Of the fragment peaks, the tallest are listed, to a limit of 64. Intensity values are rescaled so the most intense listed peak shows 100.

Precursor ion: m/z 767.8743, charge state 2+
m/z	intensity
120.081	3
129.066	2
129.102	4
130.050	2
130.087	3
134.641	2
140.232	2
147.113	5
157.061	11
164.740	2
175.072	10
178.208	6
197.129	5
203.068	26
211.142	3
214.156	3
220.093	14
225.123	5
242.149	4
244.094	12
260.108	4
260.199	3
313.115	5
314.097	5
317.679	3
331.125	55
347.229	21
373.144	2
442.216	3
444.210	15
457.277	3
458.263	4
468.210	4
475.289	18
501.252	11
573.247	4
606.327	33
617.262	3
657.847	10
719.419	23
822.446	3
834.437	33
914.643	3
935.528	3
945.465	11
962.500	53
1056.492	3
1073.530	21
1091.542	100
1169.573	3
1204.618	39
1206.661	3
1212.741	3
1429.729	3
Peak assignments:
  147.11 y_1
  260.20 y_2
  347.23 y_3
  475.29 y_4
  606.33 y_5
  719.42 y_6
  834.44 y_7
  962.50 y_8
  1091.54 y_9
  1204.62 y_10
  203.07 b_2
  331.13 b_3
  444.21 b_4
  573.25 b_5
  129.10 y_1-H2O
  130.09 y_1-NH3
  457.28 y_4-H2O
  458.26 y_4-NH3
  945.47 y_8-NH3
  1073.53 y_9-H2O
  657.85 y_11-H2O²⁺
  313.12 b_3-H2O
  314.10 b_3-NH3
  175.07 a_2
  214.16 internal QL-CO
  242.15 internal QL
  244.09 internal DQ
  260.11 internal MQ
Peptide call: SDQLEQDIMQSLK (likely); SDQLEQDLMQSLK (long shot)
The I/L forms fit the peaks equally well.
Precursor neutral mass: 1533.734 Da

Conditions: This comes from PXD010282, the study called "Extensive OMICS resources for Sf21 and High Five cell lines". The study's record names Spodoptera frugiperda and Trichoplusia ni. The sample: strain: High Five; material: cells; extract: tryptic peptides, high pH reversed-phase prefractionated; method: MaxQuant Andromeda peak list, HCD FTMS. For digestion, trypsin was used. These are deconvoluted peaks, so an ion of higher charge, the precursor included, can appear at its 1+ m/z.